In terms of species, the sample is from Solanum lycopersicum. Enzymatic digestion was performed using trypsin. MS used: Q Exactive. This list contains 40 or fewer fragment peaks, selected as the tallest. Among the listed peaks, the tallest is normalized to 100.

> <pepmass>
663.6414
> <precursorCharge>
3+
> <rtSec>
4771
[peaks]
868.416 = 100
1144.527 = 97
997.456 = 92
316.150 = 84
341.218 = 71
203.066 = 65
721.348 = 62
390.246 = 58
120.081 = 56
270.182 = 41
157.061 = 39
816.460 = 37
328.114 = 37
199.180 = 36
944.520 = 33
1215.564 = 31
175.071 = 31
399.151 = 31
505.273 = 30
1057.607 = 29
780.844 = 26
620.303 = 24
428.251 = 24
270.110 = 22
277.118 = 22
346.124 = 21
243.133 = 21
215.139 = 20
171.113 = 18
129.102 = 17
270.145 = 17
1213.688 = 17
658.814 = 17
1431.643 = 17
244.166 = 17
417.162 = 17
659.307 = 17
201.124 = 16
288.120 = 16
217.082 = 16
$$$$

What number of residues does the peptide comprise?
17 residues.

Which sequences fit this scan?
SDLLEDTAFEFTDDSRK
ID confidence: confident
Competing matches: none

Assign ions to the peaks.
* 120.081 = F immonium
* 129.102 = y1-H2O
* 175.071 = a2
* 203.066 = b2
* 215.139 = LE-CO internal
* 217.082 = DT internal
* 243.133 = LE internal
* 270.110 = DTA-H2O internal
* 277.118 = FE internal
* 288.120 = DTA internal
* 316.150 = b3
* 328.114 = EDT-H2O internal
* 346.124 = EDT internal
* 390.246 = y3
* 417.162 = EDTA internal
* 505.273 = y4
* 620.303 = y5
* 658.814 = y11(2+)
* 721.348 = y6
* 780.844 = y13(2+)
* 868.416 = y7
* 997.456 = y8
* 1144.527 = y9
* 1215.564 = y10
* 1431.643 = y12
Probable co-eluting peptide: IGVIQFQISPPK (2+), giving b2 171.113, y2 244.166, b3 270.182, y3 341.218, y4 428.251, y7 816.460, y8 944.520, y9 1057.607, y11 1213.688